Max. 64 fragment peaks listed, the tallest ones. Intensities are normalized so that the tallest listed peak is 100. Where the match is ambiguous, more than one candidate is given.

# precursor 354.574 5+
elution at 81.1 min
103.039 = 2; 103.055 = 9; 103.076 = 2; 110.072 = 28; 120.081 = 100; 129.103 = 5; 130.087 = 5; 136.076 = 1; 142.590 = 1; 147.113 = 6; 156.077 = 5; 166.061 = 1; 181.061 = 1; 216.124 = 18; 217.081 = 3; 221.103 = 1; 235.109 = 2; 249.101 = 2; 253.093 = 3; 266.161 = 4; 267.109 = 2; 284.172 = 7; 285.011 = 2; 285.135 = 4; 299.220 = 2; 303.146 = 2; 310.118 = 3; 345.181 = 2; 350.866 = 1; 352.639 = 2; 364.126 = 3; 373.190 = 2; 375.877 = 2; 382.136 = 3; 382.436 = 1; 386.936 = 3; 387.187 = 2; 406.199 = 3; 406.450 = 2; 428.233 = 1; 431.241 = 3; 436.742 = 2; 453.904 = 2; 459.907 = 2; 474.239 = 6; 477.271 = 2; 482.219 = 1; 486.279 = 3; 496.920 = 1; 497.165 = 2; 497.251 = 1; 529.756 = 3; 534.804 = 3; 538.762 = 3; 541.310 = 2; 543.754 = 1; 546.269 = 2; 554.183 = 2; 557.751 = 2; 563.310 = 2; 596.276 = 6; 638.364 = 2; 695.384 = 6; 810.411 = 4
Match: FDEHDGPVRGIDFHK
Est. probability: 99%
Mods: none | Elemental formula: C79H113N23O24 | Calculated mass: 1767.8329 Da | Share of listed intensity explained: 71% | Bonds covered: 9 of 14 | Organism: Homo sapiens | Precursor neutral mass: 1767.834 Da
Fragment matches:
103.039 = 2 ?; 103.055 = 9 ?; 103.076 = 2 ?; 110.072 = 28 imm H; 120.081 = 100 imm F; 129.103 = 5 y1-H2O; 130.087 = 5 y1-NH3; 136.076 = 1 ?; 142.590 = 1 y2^2+; 147.113 = 6 y1; 156.077 = 5 ?; 166.061 = 1 ?; 181.061 = 1 ?; 216.124 = 18 y3^2+; 217.081 = 3 ?; 221.103 = 1 ?; 235.109 = 2 a2; 249.101 = 2 EH-H2O internal; 253.093 = 3 HD internal; 266.161 = 4 y2-H2O; 267.109 = 2 EH internal; 284.172 = 7 y2; 285.011 = 2 ?; 285.135 = 4 FH internal; 299.220 = 2 ?; 303.146 = 2 ?; 310.118 = 3 HDG internal; 345.181 = 2 ?; 350.866 = 1 ?; 352.639 = 2 ?; 364.126 = 3 DEH-H2O internal; 373.190 = 2 ?; 375.877 = 2 y10^3+; 382.136 = 3 DEH internal; 382.436 = 1 ?; 386.936 = 3 ?; 387.187 = 2 ?; 406.199 = 3 ?; 406.450 = 2 ?; 428.233 = 1 y7-NH3^2+; 431.241 = 3 y3; 436.742 = 2 y7^2+; 453.904 = 2 ?; 459.907 = 2 y12^3+; 474.239 = 6 ?; 477.271 = 2 y8-H2O^2+; 482.219 = 1 ?; 486.279 = 3 y8^2+; 496.920 = 1 ?; 497.165 = 2 DEHD internal; 497.251 = 1 ?; 529.756 = 3 ?; 534.804 = 3 y9^2+; 538.762 = 3 ?; 541.310 = 2 ?; 543.754 = 1 ?; 546.269 = 2 y4; 554.183 = 2 ?; 557.751 = 2 ?; 563.310 = 2 y10^2+; 596.276 = 6 ?; 638.364 = 2 PVRGID internal; 695.384 = 6 ?; 810.411 = 4 ?

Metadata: Sample source (organism): Homo sapiens. Sample details: method: Q Exactive, LC-MS/MS. Proteins were proteolysed with trypsin. For these spectra the fragmentation method was HCD.